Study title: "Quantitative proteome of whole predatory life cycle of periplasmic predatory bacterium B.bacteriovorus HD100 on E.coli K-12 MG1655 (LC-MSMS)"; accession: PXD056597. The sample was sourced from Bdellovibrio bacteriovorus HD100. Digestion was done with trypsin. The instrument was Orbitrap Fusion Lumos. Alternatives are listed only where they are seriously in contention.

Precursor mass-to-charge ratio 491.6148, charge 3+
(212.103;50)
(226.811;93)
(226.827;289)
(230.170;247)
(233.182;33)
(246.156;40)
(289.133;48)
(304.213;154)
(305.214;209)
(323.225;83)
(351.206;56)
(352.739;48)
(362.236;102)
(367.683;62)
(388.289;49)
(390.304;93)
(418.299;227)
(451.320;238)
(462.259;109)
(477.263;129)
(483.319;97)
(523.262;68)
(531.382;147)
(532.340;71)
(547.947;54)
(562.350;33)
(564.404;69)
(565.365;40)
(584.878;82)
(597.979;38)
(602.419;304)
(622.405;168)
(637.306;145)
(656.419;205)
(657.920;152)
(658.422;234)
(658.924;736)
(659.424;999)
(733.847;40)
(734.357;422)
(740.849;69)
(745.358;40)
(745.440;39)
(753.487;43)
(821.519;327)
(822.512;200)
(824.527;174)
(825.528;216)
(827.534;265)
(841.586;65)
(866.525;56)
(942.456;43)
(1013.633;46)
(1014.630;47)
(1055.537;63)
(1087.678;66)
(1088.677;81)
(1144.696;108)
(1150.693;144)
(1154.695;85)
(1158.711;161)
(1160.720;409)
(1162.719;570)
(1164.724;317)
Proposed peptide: (tmtpro)-IIAHPNYNAR
Confidence in the match: 99%
Alternatives: nothing close
Mods: a TMTpro tag on the N-terminus
Theoretical neutral mass: 1471.8220 Da
Bond coverage: 7 of 9
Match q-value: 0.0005
Protein: Trypsin (Bd2630, Q6MJY6)
Protein positions: 99-108
Organism: Bdellovibrio bacteriovorus
Observed mass: 1471.823 Da
Residues the ladder does not order: Y7-N8, A9-R10
What each peak is:
(212.103;50) [unassigned]
(226.811;93) [unassigned]
(226.827;289) [unassigned]
(230.170;247) [unassigned]
(233.182;33) [unassigned]
(246.156;40) [y2]
(289.133;48) [unassigned]
(304.213;154) [unassigned]
(305.214;209) [tag ion]
(323.225;83) [unassigned]
(351.206;56) [unassigned]
(352.739;48) [unassigned]
(362.236;102) [unassigned]
(367.683;62) [y6^2]
(388.289;49) [unassigned]
(390.304;93) [a1]
(418.299;227) [b1]
(451.320;238) [unassigned]
(462.259;109) [unassigned]
(477.263;129) [unassigned]
(483.319;97) [unassigned]
(523.262;68) [y4]
(531.382;147) [b2]
(532.340;71) [unassigned]
(547.947;54) [unassigned]
(562.350;33) [unassigned]
(564.404;69) [unassigned]
(565.365;40) [unassigned]
(584.878;82) [unassigned]
(597.979;38) [unassigned]
(602.419;304) [b3]
(622.405;168) [unassigned]
(637.306;145) [y5]
(656.419;205) [unassigned]
(657.920;152) [unassigned]
(658.422;234) [unassigned]
(658.924;736) [unassigned]
(659.424;999) [unassigned]
(733.847;40) [unassigned]
(734.357;422) [y6]
(740.849;69) [unassigned]
(745.358;40) [unassigned]
(745.440;39) [unassigned]
(753.487;43) [unassigned]
(821.519;327) [unassigned]
(822.512;200) [unassigned]
(824.527;174) [unassigned]
(825.528;216) [unassigned]
(827.534;265) [unassigned]
(841.586;65) [unassigned]
(866.525;56) [unassigned]
(942.456;43) [y8]
(1013.633;46) [unassigned]
(1014.630;47) [unassigned]
(1055.537;63) [y9]
(1087.678;66) [unassigned]
(1088.677;81) [unassigned]
(1144.696;108) [unassigned]
(1150.693;144) [unassigned]
(1154.695;85) [unassigned]
(1158.711;161) [unassigned]
(1160.720;409) [unassigned]
(1162.719;570) [unassigned]
(1164.724;317) [unassigned]